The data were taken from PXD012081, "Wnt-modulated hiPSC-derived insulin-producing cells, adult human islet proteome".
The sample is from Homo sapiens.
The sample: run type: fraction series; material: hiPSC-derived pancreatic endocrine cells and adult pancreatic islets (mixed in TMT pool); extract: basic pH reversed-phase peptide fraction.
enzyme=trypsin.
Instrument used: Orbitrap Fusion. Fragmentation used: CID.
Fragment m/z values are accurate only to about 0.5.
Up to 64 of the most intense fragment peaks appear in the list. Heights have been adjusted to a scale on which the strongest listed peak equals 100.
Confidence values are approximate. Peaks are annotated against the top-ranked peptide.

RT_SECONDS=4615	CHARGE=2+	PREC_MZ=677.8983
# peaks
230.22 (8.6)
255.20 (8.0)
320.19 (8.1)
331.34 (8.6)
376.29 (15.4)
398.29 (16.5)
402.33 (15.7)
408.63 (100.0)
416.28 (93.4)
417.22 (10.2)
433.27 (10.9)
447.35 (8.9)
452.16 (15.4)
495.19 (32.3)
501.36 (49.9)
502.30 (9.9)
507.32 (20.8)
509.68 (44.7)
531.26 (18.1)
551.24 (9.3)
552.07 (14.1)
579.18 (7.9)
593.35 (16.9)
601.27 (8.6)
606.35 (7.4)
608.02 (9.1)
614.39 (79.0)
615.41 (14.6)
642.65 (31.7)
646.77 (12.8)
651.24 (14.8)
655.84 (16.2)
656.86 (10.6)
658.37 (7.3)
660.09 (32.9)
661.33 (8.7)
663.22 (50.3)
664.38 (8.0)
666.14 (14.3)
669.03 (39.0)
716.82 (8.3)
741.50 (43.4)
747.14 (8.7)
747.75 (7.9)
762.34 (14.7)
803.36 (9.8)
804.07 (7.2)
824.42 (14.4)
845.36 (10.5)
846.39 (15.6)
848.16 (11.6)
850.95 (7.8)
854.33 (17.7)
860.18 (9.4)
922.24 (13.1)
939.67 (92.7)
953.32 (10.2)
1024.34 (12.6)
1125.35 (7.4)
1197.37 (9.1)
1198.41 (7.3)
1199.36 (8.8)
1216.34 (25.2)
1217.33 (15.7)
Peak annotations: 416.28 (y4), 531.26 (y5 +N(deam)), 741.50 (y7 +PI), 331.34 (b1 +(tmt)-T), 402.33 (b2 +A), 501.36 (b3 +V), 614.39 (b4 +I), 939.67 (b7 +PIN(deam)), 255.20 (y2-NH3), 398.29 (y4-H2O), 669.03 (p-H2O++), 417.22 (y4 iso1), 502.30 (b3 iso1), 615.41 (b4 iso1)
Putative peptide: (tmt)-TAVIPIN(deam)GSPR, confident
Molecular formula: C57[13C]4H104N15[15N]O18
Monoisotopic mass: 1353.7819 Da
Intensity explained: 38%
Backbone bonds with an ion: 6 of 10
Species: Homo sapiens